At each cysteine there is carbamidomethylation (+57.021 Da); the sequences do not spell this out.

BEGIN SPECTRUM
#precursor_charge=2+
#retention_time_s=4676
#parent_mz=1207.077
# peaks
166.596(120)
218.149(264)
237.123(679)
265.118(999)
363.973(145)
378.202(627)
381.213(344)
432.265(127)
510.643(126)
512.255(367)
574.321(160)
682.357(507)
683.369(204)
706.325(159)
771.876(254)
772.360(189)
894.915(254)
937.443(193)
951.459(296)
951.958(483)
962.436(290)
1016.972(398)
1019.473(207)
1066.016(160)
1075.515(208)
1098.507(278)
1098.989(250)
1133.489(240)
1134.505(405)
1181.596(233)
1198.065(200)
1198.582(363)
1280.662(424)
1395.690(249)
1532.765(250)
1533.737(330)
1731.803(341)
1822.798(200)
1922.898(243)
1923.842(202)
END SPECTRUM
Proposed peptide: TYILTCEHDVLRDDGIMYAK
ID confidence: almost certain
Formula: C105H165N27O34S2 | Theoretical neutral mass: 2412.1454 Da | Explained intensity: 65% | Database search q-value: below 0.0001 | Organism: Homo sapiens | Neutral mass: 2412.139 Da | Order not fixed by the main ion series: T1-Y2, L4-E7, L11-D14, A19-K20
What each peak is:
mz,ion
218.149,y_2
381.213,y_3
512.255,y_4
682.357,y_6
1181.596,y_10
1280.662,y_11
1395.690,y_12
1532.765,y_13
265.118,b_2
378.202,b_3
1133.489,b_9
1731.803,b_14
894.915,b_15²⁺
951.459,b_16²⁺
1016.972,b_17²⁺
1098.507,b_18²⁺
1066.016,y_18-H2O²⁺
574.321,b_5-H2O
237.123,a_2
1198.065,precursor-H2O²⁺
951.958,b_16²⁺ iso1

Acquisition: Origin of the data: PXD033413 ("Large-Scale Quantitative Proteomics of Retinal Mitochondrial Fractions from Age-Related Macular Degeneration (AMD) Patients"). Sample from Homo sapiens. RPE pellets freeze/thawed, differential centrifugation to organelle-enriched fraction; surfactant cocktail extraction, precipitation, on-pellet tryptic digestion; nano-LC (65 cm C18, 180 min) Orbitrap Fusion Lumos DDA, HCD, 240k MS1 (IonStar label-free). The sample: material: retinal pigment epithelium, organelle-enriched fraction; clinical group: no AMD (Minnesota Grading System stage 1). The protease used was trypsin. Measured on Orbitrap Fusion Lumos.